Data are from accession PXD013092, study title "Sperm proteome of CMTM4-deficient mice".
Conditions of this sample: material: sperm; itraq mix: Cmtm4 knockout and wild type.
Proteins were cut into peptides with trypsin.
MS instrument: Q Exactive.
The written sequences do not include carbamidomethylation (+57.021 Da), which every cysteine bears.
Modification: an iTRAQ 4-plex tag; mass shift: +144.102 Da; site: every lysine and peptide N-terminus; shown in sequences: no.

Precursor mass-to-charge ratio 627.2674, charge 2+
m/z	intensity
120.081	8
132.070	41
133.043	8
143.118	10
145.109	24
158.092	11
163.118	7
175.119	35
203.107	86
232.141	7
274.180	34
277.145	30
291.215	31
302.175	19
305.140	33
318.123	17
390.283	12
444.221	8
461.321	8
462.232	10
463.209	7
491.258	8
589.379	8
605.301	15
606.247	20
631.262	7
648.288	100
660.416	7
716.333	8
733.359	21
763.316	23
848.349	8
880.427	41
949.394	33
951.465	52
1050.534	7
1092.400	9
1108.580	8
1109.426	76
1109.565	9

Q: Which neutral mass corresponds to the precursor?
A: 1252.520 Da, the result of (m/z minus 1.00728) times 2.

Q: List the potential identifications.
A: CWN[Deamidated]GQGACR - 99%

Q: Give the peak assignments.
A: imm. C(cam) = 133.043, tag ion = 145.109, y1-NH3 = 158.092, y1 = 175.119, a1 = 277.145, b1 = 305.140, y2-NH3 = 318.123, y4 = 463.209, b3 = 606.247, y6-NH3 = 631.262, y6 = 648.288, y7 = 763.316, b6 = 848.349, y8 = 949.394